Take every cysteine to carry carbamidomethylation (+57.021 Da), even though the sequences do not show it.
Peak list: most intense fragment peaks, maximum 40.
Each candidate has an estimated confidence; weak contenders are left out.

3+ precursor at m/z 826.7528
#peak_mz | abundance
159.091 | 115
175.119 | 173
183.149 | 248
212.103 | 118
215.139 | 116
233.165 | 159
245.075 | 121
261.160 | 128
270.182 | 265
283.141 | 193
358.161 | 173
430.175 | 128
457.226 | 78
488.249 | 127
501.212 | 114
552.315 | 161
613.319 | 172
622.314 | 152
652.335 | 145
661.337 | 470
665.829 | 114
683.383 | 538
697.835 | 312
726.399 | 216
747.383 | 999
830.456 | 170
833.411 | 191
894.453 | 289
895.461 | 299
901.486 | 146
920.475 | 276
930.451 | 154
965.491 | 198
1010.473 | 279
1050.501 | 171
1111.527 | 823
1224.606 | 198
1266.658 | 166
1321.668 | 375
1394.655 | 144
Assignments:
175.119: y1 +R
747.383: y6
894.453: y7 +F
965.491: y8 +A
1394.655: y12
697.835: y12^2
270.182: b3 +GVI
613.319: b6 +VDE
726.399: b7 +L
683.383: y6-CH4SO
830.456: y7-CH4SO
901.486: y8-CH4SO
665.829: y12-CH4SO^2
283.141: APN internal
358.161: DEL internal
430.175: PNAM(+15.99) internal
501.212: PNAM(+15.99)A internal
895.461: y7 iso1
Potential peptides: {"GVIVDELVSTAPNAM(+15.99)AFPSM(+15.99)QIR": 0.90}
Chemical formula: C107H176N28O35S2
Backbone bonds with an ion: 8 of 22
Protein match: ABC-type transport system involved in gliding motility (gldG, Q6MP41)
Location: 375-397

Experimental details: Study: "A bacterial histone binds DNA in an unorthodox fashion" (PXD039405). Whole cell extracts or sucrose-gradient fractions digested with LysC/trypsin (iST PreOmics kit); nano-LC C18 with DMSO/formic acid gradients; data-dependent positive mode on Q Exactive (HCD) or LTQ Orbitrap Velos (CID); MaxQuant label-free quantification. The proteins had been digested by trypsin. Which fragmentation method? HCD.